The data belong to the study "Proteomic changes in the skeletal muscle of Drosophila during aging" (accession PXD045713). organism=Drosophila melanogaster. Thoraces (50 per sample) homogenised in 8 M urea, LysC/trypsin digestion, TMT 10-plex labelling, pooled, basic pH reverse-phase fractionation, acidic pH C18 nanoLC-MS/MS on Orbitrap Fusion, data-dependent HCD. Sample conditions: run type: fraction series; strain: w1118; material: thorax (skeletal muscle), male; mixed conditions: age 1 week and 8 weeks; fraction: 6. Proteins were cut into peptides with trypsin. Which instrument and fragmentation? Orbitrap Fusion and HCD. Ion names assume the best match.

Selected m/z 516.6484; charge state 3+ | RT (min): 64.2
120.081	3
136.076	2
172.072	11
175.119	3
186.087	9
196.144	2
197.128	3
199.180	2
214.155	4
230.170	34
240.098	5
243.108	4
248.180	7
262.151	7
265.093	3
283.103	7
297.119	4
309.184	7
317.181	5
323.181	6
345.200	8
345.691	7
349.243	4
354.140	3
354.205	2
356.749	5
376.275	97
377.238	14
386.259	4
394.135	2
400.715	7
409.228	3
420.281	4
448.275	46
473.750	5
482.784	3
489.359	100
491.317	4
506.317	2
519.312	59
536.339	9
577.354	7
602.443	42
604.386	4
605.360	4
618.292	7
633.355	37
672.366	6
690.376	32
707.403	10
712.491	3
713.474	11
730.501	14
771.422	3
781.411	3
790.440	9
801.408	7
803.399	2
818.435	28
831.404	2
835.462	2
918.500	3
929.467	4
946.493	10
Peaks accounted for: 120.08 is imm F; 172.07 is internal NG; 186.09 is internal AN; 230.17 is cleaved tag; 243.11 is internal ANG; 349.24 is a1+; 376.28 is y1+; 377.24 is b1+; 420.28 is a2+; 448.28 is b2+; 489.36 is y2+; 491.32 is a3+; 519.31 is b3+; 602.44 is y3+; 605.36 is a4+; 633.36 is b4+; 672.37 is b5-H2O+; 690.38 is b5+; 712.49 is y4-H2O+; 713.47 is y4-NH3+; 730.50 is y4+; 790.44 is a6+; 801.41 is b6-NH3+; 818.44 is b6+; 918.50 is a7+; 929.47 is b7-NH3+; 946.49 is b7+
Plausible peptides:
  (+229.16)-FAANGQQLIK(+229.16) (99%)
Formula: C65[13C]8H120N16[15N]2O18; Monoisotopic mass: 1546.9237 Da; Precursor error: -0.2 ppm; Explained intensity: 78%; Backbone bonds with an ion: 9 of 9; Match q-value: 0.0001; Species: Drosophila melanogaster